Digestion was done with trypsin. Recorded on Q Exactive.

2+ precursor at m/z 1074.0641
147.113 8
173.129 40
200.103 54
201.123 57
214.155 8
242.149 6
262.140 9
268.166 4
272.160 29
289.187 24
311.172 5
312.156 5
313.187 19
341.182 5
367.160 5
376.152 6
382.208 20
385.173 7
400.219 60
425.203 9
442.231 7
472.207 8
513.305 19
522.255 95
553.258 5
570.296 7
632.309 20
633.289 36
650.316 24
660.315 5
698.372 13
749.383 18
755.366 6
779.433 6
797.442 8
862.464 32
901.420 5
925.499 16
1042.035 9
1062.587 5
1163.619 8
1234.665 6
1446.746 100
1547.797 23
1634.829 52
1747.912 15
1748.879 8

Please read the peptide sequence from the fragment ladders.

The precursor appears at m/z 1074.0641 with charge 2+; its neutral mass is 2146.114 Da.

With water plus a proton (19.018) as the starting point, the y ladder from the C-terminus reads:
y1 147.113: +128.095 = K
y2 262.140: +115.027 = D
y3 425.203: +163.063 = Y
y4 522.255: +97.052 = P
y5 650.316: +128.061 = Q
y6 749.383: +99.067 = V
y7 862.464: +113.081 = L/I
y9 1062.587: +200.123 = a gap that may be L/I + S, or T + V (this step gives no order)
y11 1234.665: +172.078 = a gap that may be A + T (this step gives no order)
y13 1446.746: +212.081 = a gap that may be D + P (this step gives no order)
y14 1547.797: +101.051 = T
y15 1634.829: +87.032 = S
y16 1747.912: +113.083 = L/I
Last y ion to whole peptide (MH+): 399.21 = an unassigned stretch

The b-ion series, read from the N-terminus, with a start of 1.007 (one proton):
b2 201.123: +200.116 = a gap that may be L/I + S, or T + V (this step gives no order)
b3 272.160: +71.037 = A
b4 400.219: +128.059 = Q
b5 513.305: +113.086 = L/I

Putting the steps together: [gap 200.116]AQLST[gap 212.081][gap 172.078][gap 200.123]LVQPYDK. This is not a full sequence. L = Leu or Ile.

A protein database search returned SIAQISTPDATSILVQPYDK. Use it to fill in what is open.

SI weighs 200.116, for the gap of 200.116.
PD weighs 212.080, for the gap of 212.081.
AT weighs 172.085, for the gap of 172.078.
SI weighs 200.116, for the gap of 200.123.
Its calculated mass is 2146.116 Da, and the precursor gives 2146.114.

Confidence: confident, 99%
Fragment assignments:
- y1, 147.113
- a2, 173.129
- internal AQ, 200.103
- b2, 201.123
- internal QI-CO, 214.155
- internal QI, 242.149
- y2, 262.140
- b3, 272.160
- internal IAQ, 313.187
- internal PYD, 376.152
- b4-H2O, 382.208
- internal TPDA, 385.173
- b4, 400.219
- y3, 425.203
- internal PDATS, 472.207
- b5, 513.305
- y4, 522.255
- y5-H2O, 632.309
- y5-NH3, 633.289
- y5, 650.316
- y6, 749.383
- y7, 862.464
- y9, 1062.587
- y11, 1234.665
- y13, 1446.746
- y14, 1547.797
- y15, 1634.829
- y16, 1747.912